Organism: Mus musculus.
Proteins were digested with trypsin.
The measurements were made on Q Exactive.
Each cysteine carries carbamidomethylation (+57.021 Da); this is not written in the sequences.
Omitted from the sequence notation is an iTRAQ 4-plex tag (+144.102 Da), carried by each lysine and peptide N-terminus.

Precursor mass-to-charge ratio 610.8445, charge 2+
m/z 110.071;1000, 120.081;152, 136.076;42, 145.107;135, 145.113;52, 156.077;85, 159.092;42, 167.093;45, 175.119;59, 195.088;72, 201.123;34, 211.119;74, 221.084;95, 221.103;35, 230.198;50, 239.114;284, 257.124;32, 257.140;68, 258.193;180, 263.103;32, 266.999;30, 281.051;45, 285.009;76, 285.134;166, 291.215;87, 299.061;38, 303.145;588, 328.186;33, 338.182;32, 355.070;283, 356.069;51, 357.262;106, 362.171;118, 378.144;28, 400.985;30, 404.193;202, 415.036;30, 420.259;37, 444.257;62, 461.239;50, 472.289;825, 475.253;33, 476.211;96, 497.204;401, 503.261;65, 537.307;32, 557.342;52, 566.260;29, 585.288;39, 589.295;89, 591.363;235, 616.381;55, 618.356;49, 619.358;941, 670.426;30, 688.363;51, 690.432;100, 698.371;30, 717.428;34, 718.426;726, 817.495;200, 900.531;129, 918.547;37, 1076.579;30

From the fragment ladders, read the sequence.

Given a precursor m/z of 610.8445 and a charge of 2+, the neutral mass equals 1219.674 Da.

Beginning at water plus a proton (19.018), read the y ions from the C-terminus:
y2 303.145: +284.127 = possibly F + H (order not shown)
y3 404.193: +101.048 = T
y4 503.261: +99.068 = V
Remaining mass between the last y ion and MH+: 717.42 = an unread stretch

b fragments, read from the N-terminus, starting with one proton (1.007):
b1 258.193: +257.186 = L/I with the terminal +144.10
b2 357.262: +99.069 = V
b3 472.289: +115.027 = D
b4 619.358: +147.069 = F
b5 718.426: +99.068 = V
b6 817.495: +99.069 = V
b7 918.547: +101.052 = T
MH+ - H2O - last b ion: 284.12 = possibly F + H (order not shown)

That gives LVDFVVT<284.127>; these steps do not settle the rest. L = Leu or Ile.

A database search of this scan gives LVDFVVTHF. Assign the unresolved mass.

Gap 284.127 -> HF (284.127)
Total: 1219.672 Da calculated, 1219.674 Da from the precursor.

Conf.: 99%
Peaks accounted for:
mz,ion
303.145,y2
404.193,y3
503.261,y4
258.193,b1
357.262,b2
472.289,b3
619.358,b4
718.426,b5
817.495,b6
918.547,b7
285.134,y2-18
900.531,b7-18
230.198,a1
591.363,a4
690.432,a5
201.123,internal-VT
211.119,internal-TH-28
221.103,internal-TH-18
239.114,internal-TH
263.103,internal-DF
338.182,internal-VTH
362.171,internal-VDF
461.239,internal-VDFV
110.071,imm H
120.081,imm F